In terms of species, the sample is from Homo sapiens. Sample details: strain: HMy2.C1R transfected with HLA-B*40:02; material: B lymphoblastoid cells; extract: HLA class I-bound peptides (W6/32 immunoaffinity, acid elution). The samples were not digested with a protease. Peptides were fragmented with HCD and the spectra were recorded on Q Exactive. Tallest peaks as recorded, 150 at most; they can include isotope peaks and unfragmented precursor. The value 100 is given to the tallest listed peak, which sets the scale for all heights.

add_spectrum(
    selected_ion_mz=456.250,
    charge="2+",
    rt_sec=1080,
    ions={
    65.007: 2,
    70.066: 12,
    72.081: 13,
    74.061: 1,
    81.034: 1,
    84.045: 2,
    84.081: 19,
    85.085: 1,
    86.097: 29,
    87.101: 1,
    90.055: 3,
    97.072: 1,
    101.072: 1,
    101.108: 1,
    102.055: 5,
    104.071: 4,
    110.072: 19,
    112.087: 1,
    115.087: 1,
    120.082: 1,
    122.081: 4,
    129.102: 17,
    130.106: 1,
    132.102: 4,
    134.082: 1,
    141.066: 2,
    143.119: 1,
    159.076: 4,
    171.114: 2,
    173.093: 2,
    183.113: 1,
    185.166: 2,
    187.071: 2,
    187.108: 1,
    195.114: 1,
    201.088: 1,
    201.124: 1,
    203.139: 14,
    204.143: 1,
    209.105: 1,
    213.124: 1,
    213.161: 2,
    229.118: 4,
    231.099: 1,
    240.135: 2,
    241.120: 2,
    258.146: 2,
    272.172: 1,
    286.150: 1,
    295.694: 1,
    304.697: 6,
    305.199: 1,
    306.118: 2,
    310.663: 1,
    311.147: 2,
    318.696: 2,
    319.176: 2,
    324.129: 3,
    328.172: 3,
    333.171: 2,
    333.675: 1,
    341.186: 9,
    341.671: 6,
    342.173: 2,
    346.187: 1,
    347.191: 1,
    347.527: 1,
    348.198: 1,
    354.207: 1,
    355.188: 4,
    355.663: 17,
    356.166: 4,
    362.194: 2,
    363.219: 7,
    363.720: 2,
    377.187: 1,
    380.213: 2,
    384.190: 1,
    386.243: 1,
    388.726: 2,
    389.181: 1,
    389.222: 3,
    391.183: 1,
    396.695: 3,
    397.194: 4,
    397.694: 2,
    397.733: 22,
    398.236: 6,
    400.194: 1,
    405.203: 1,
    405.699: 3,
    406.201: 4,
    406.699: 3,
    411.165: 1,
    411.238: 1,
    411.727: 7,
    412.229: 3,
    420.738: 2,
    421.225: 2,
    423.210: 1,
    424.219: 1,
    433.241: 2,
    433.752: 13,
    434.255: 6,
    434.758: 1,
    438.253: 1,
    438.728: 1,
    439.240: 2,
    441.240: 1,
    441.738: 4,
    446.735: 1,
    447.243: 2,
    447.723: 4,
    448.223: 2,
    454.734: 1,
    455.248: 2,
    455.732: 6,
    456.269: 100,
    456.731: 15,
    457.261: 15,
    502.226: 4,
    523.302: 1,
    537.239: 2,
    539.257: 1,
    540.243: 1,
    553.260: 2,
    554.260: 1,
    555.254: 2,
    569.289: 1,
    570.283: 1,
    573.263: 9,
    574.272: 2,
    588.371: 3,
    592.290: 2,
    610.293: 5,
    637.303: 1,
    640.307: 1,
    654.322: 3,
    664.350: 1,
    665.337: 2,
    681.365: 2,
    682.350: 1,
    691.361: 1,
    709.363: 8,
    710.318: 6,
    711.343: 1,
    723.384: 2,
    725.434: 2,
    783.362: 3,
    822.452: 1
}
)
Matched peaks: imm V 72.081, imm E-18 84.045, imm K-17 84.081, imm K-17+i 85.085, imm L/I 86.097, imm L/I+i 87.101, y1 90.055, imm K 101.108, imm E 102.055, imm H 110.072, a2 159.076, b2 187.071, y2 203.139, y2+i 204.143, b3-18 306.118, b3 324.129, b7(2+) 355.188, y7(2+) 363.219, y7(2+)+i 363.720, int. SKAV 386.243, b4 411.165, b8(2+) 411.727, b8(2+)+i 412.229, parent-18(2+) 447.243, b5 539.257, y6 588.371, b6-18 592.290, b6 610.293, a7 681.365, b7 709.363, y7 725.434, b8 822.452
Best candidate: GEHSKAVLA (prob. 99%)
Modified residues: none
Elemental formula: C39H66N12O13
Monoisotopic mass: 910.4872 Da
Matched intensity: 28%
Backbone bonds with an ion: 7 of 8
From protein: Alpha-taxilin (TXLNA, P40222)
Residues: 229-237
Organism: Homo sapiens
Precursor neutral mass: 910.485 Da
Order not shown by the fragments: G1-E2